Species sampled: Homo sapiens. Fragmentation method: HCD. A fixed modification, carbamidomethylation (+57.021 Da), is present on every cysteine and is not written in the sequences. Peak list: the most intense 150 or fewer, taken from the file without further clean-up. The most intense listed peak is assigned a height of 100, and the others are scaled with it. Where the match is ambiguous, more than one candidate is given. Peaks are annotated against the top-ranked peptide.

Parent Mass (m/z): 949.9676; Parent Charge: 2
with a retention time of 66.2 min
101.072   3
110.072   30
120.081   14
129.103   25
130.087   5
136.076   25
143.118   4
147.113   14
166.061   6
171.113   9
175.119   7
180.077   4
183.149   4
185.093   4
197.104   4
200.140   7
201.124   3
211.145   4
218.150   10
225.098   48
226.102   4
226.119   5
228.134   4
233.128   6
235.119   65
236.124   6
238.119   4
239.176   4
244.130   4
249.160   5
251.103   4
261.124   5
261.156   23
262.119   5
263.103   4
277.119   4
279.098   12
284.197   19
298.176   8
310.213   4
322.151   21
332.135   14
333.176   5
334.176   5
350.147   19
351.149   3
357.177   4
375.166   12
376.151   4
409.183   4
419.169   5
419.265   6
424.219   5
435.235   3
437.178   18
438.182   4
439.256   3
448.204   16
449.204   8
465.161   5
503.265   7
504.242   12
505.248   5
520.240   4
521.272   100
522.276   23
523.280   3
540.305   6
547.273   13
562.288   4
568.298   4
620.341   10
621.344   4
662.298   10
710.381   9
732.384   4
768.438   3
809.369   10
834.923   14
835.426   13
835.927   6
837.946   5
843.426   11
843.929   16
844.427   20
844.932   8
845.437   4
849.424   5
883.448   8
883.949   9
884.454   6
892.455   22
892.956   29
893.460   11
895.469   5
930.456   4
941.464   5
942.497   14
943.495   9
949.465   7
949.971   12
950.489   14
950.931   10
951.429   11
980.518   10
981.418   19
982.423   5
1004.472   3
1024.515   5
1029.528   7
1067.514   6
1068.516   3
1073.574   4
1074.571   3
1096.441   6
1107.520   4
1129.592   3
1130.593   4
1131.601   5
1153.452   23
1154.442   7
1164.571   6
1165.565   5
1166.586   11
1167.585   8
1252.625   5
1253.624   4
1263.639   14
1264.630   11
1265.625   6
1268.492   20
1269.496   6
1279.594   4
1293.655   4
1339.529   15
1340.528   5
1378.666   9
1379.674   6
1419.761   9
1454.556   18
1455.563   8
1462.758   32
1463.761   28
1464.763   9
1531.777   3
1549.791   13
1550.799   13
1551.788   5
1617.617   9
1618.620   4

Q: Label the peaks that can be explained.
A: 147.11 [y(1) +K], 261.16 [y(2) +N], 424.22 [y(3) +Y], 521.27 [y(4) +P], 620.34 [y(5) +V], 895.47 [y(7) +FQ], 1024.52 [y(8) +E], 1252.63 [y(10) +VE], 1462.76 [y(12) +PI], 1549.79 [y(13) +S], 843.93 [y(14) 2+ +H], 892.46 [y(15) 2+ +P], 350.15 [b(3) +N(+0.98)PH], 437.18 [b(4) +S], 1004.47 [b(9)], 1279.59 [b(11) +FQ], 1378.67 [b(12) +V], 129.10 [y(1)-H2O], 130.09 [y(1)-NH3], 244.13 [y(2)-NH3], 503.27 [y(4)-H2O], 504.24 [y(4)-NH3], 1531.78 [y(13)-H2O], 834.92 [y(14)-H2O 2+], 883.45 [y(15)-H2O 2+], 332.14 [b(3)-H2O], 419.17 [b(4)-H2O], 185.09 [a(2)], 322.15 [a(3)], 409.18 [a(4)], 941.46 [precursor-NH3 2+], 949.97 [precursor 2+], 298.18 [internal SPI], 310.21 [internal PIV], 375.17 [internal PYN], 435.24 [internal HSPI], 439.26 [internal PIVE], 568.30 [internal PIVEE], 101.07 [imm. Q], 110.07 [imm. H], 120.08 [imm. F], 136.08 [imm. Y], 351.15 [b(3) isotope], 438.18 [b(4) isotope], 505.25 [y(4)-NH3 isotope], 522.28 [y(4) isotope], 523.28 [y(4) 2nd isotope], 621.34 [y(5) isotope], 835.43 [y(14)-H2O 2+ isotope], 835.93 [y(14)-H2O 2+ 2nd isotope], 844.43 [y(14) 2+ isotope], 844.93 [y(14) 2+ 2nd isotope], 845.44 [y(14) 2+ 3rd isotope], 883.95 [y(15)-H2O 2+ isotope], 884.45 [y(15)-H2O 2+ 2nd isotope], 892.96 [y(15) 2+ isotope], 893.46 [y(15) 2+ 2nd isotope], 1253.62 [y(10) isotope], 1379.67 [b(12) isotope], 1463.76 [y(12) isotope], 1464.76 [y(12) 2nd isotope], 1550.80 [y(13) isotope]

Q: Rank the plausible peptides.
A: N(+0.98)PHSPIVEEFQVPYNK
How sure: 0.99

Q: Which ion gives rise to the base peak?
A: m/z 521.272 is assigned as y(4), that is, the last 4 residues (PYNK), charge 1+.

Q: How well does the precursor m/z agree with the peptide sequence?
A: Against the calculated m/z of 949.9678, the error is -0.2 ppm.